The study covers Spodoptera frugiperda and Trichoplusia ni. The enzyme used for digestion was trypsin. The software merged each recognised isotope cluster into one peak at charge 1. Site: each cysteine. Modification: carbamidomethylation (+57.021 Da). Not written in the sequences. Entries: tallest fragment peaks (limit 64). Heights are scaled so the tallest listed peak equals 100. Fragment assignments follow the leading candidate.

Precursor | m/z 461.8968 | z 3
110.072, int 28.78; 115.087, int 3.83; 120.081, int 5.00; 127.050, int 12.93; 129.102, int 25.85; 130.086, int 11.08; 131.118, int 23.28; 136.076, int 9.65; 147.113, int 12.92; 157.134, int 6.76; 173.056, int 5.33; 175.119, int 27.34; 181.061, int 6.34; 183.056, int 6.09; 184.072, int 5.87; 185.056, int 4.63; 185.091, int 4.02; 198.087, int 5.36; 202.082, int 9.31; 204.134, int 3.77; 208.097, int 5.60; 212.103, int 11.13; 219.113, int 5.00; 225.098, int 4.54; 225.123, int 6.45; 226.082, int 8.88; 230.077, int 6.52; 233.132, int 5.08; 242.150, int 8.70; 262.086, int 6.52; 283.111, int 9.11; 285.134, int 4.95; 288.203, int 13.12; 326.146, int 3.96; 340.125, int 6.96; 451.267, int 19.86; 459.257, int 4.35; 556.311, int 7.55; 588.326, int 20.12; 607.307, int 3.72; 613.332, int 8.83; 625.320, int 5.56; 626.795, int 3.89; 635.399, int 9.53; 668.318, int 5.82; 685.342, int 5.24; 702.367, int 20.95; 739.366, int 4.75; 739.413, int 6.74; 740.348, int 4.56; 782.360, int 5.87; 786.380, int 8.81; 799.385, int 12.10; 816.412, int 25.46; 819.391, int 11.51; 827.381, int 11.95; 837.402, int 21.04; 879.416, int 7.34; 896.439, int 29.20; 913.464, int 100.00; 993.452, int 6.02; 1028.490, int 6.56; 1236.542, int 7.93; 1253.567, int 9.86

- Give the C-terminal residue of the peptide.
  Arginine, i.e. R.

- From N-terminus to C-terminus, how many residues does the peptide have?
  A total of 11 residues.

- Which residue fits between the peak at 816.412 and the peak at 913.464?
  The step is 97.052; proline (P) has residue mass 97.053 and matches it.

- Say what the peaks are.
  913.464  y7
896.439  y7-17
110.072  H immonium
175.119  y1
816.412  y6
702.367  y5
588.326  y4
451.267  y3
288.203  y2
799.385  y6-17
212.103  int(PN)
1253.567  y10-17
136.076  Y immonium
202.082  int(ND-28)
242.150  b2
1028.490  y8
230.077  int(ND)
225.123  b2-17
685.342  y5-17
326.146  int(PNN)
626.795  y10-18(2+)

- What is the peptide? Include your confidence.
  1. IQNDPNNHYLR, probability 99%

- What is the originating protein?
  Splicing factor 3B subunit 1 (LOC118267312, A0A9R0E5H7, Spodoptera frugiperda), residues 1321 to 1331 (not unique: other genes encoding it, 3).

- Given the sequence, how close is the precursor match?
  Theoretical m/z = 461.8970, thus error = -0.4 ppm.

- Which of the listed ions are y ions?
  y1, y2, y3, y4, y5, y6, y7 and y8.